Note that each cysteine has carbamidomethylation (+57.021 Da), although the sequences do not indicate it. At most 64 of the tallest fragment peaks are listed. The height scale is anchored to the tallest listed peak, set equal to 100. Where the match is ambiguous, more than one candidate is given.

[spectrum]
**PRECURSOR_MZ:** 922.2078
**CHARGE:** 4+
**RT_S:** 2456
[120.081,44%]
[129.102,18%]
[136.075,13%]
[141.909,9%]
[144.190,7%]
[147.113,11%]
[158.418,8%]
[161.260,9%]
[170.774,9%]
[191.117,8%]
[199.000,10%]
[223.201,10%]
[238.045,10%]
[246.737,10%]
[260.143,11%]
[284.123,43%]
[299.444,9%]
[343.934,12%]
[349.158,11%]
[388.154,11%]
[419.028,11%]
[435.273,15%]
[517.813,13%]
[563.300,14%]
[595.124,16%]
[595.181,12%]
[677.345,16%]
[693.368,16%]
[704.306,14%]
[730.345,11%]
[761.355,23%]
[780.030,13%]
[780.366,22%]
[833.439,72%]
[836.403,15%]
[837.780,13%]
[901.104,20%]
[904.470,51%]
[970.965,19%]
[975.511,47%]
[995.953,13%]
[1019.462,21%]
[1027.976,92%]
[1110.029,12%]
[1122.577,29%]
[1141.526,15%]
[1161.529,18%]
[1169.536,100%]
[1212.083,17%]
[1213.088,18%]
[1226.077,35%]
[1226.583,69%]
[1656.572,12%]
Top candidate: SPNCQGLMHLSGRPVAAYDPEGLIFAAGVNSESIK
ID confidence: good, 90%
Also possible: nothing close
Modified residues: only the fixed ones | Monoisotopic mass: 3684.8029 Da | Matched intensity: 61% | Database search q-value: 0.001 | Residues whose order the peaks leave open: S1-D19, P20-G22, G28-V29, S31-I34
Ions assigned: 147.113 -> y1; 563.300 -> y5; 677.345 -> y6; 833.439 -> y8; 904.470 -> y9; 975.511 -> y10; 1122.577 -> y11; 1027.976 -> b19++; 1169.536 -> b22++; 780.030 -> b22+++; 1226.077 -> b23++; 129.102 -> y1-H2O; 1019.462 -> b19-NH3++; 284.123 -> int PEG; 120.081 -> immonium F; 136.075 -> immonium Y; 780.366 -> b22+++ isotope; 1226.583 -> b23++ isotope

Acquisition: The protease used was trypsin. Note that the instrument was Orbitrap Fusion.